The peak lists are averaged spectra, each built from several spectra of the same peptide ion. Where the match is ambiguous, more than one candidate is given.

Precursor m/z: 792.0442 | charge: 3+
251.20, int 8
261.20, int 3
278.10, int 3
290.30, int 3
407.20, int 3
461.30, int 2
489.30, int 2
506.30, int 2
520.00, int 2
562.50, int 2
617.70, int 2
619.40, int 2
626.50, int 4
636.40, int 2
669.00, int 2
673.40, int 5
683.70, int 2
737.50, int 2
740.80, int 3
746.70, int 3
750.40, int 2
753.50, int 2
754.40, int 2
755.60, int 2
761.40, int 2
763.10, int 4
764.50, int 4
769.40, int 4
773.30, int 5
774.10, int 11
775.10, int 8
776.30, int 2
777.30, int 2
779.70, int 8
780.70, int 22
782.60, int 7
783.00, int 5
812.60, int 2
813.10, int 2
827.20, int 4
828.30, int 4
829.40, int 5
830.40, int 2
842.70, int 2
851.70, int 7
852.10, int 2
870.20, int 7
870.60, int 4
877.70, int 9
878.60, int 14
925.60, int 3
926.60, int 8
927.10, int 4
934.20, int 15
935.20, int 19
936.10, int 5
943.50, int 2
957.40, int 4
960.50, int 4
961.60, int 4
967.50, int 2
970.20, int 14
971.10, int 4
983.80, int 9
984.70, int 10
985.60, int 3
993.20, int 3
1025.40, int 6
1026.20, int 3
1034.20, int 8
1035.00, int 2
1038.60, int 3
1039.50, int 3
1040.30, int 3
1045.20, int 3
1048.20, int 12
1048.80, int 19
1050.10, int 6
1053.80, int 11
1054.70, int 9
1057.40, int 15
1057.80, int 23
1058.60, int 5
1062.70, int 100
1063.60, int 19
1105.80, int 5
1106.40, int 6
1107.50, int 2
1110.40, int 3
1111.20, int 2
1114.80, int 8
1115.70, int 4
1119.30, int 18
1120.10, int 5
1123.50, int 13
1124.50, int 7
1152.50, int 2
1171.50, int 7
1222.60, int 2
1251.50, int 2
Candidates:
1. HLGQSLNCNANVYMRPWENK, probability 99%
Elemental formula: C102H156N32O30S2; Share of listed intensity explained: 37%; Order taken from the database: P16-E18, N19-K20
Peak assignments: 251.20 (b2+) | 261.20 (y2+) | 636.40 (b6+) | 669.00 (y10++) | 673.40 (y5+) | 750.40 (b7+) | 761.40 (y12++) | 829.40 (y6+) | 830.40 (y6+ 13C) | 926.60 (y15++) | 960.50 (y7+) | 967.50 (b9+) | 970.20 (y16++) | 1034.20 (y17++) | 1038.60 (b10+) | 1053.80 (y18-H2O++ or y18-NH3++) | 1057.80 (b18++) | 1062.70 (y18++) | 1119.30 (y19++) | 1123.50 (y8+) | 1124.50 (y8+ 13C) | 1152.50 (b11+) | 1222.60 (y9+) | 1251.50 (b12+)

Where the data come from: The sample analysed here came from Rattus norvegicus. Peptide fragmentation: CID. MS2 resolution: low (0.5 m/z tolerance).